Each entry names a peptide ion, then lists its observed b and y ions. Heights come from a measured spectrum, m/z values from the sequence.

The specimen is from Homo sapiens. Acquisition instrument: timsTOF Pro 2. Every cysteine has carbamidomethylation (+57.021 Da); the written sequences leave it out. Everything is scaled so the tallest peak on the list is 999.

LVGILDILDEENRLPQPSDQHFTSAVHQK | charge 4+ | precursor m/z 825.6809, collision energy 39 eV
270.181   614 (b3)
275.171   836 (y2)
383.265   806 (b4)
412.230   374 (y3)
496.349   590 (b5)
511.299   409 (y4)
527.775   584 (y9²⁺)
591.804   999 (y10²⁺)
611.376   403 (b6)
649.318   958 (y11²⁺)
669.368   350 (y6)
724.460   275 (b7)
740.904   397 (b13²⁺)
741.360   502 (y13²⁺)
770.416   461 (y7)
837.544   310 (b8)
853.916   608 (y15²⁺)
910.458   520 (y16²⁺)
917.484   286 (y8)
1045.530   473 (y18²⁺)
1054.543   345 (y9)
1123.587   53 (b20²⁺)
1182.601   175 (y10)
1232.086   216 (y21²⁺)
1288.628   362 (y22²⁺)
1345.170   456 (y23²⁺)
1459.226   292 (y25²⁺)
1480.801   397 (b13)
1593.885   58 (b14)

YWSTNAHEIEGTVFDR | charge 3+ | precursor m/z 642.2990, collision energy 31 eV
350.150   377 (b2)
430.688   377 (b7²⁺)
437.214   107 (y3)
495.209   450 (b8²⁺)
536.283   189 (y4)
551.751   274 (b9²⁺)
601.794   433 (y10²⁺)
637.312   352 (y11²⁺)
694.334   454 (y12²⁺)
694.352   279 (y6)
723.310   433 (b6)
744.841   352 (b13²⁺)
744.857   394 (y13²⁺)
788.374   999 (y14²⁺)
823.394   201 (y7)
860.369   150 (b7)
881.413   583 (y15²⁺)
936.479   141 (y8)
1065.521   240 (y9)
1102.495   210 (b9)
1202.580   210 (y10)
1273.617   99 (y11)

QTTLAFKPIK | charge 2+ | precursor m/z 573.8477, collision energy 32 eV
357.250   999 (y3)
485.345   537 (y4)
632.413   719 (y5)
662.351   591 (b6)
703.450   730 (y6)
790.446   97 (b7)
816.534   290 (y7)
917.582   247 (y8)
1018.630   483 (y9)

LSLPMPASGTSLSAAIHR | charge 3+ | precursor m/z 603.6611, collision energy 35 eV
201.123   151 (b2)
248.653   188 (y4²⁺)
284.172   188 (y5²⁺)
312.178   123 (y2)
327.688   215 (y6²⁺)
411.260   121 (b4)
425.262   128 (y3)
427.746   228 (y8²⁺)
478.270   199 (y9²⁺)
496.299   526 (y4)
542.301   98 (b5)
550.296   345 (y11²⁺)
567.336   672 (y5)
585.815   206 (y12²⁺)
634.341   816 (y13²⁺)
654.368   585 (y6)
699.862   299 (y14²⁺)
710.391   146 (b7)
748.388   224 (y15²⁺)
767.452   999 (y7)
797.423   94 (b8)
804.930   160 (y16²⁺)
854.444   108 (b9)
854.484   244 (y8)
955.492   148 (b10)
955.532   238 (y9)
1012.553   295 (y10)
1042.524   144 (b11)
1099.585   462 (y11)
1155.608   66 (b12)
1170.623   148 (y12)
1267.675   297 (y13)
1398.716   55 (y14)